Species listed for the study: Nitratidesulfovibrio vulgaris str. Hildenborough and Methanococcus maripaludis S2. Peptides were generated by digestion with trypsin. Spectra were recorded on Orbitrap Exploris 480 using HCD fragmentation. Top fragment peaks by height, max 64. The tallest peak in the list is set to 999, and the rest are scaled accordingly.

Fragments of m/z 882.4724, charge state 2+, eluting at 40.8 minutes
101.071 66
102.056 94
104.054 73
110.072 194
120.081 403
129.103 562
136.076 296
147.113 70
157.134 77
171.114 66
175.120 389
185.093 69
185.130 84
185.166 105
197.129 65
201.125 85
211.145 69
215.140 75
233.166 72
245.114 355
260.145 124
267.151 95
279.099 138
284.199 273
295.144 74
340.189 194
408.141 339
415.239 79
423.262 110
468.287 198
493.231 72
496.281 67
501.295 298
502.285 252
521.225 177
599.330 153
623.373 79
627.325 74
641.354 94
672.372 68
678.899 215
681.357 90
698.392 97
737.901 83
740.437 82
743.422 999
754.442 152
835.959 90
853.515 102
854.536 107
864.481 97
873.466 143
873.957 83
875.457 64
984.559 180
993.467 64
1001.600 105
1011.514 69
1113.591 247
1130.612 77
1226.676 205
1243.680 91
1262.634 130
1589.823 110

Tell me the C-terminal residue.
That is arginine (R).

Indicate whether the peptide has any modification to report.
Modifications to report: none.

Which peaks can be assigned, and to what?
175.120	y1 +R
502.285	y4 +PVM
501.295	y8++
1130.612	y9 +E
678.899	y11++ +II
743.422	y12++ +E
279.099	b2 +YD
408.141	b3 +E
521.225	b4 +I
993.467	b8
1262.634	b10 +IR
1589.823	b13 +PVM
641.354	y5-NH3
754.442	y6-NH3
853.515	y7-NH3
984.559	y8-NH3
1113.591	y9-NH3
1226.676	y10-NH3
493.231	a4
873.466	parent-H2O++
873.957	parent-NH3++
197.129	internal PV
102.056	imm. E
104.054	imm. M
136.076	imm. Y

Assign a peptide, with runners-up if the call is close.
YDEIIEMVIRPVMR, 0.99

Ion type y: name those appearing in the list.
y1, y4, y8, y9, y11 and y12.

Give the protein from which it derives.
Phosphoribosylamine--glycine ligase (purD, Q72ET0, Nitratidesulfovibrio vulgaris), residues 242 to 255.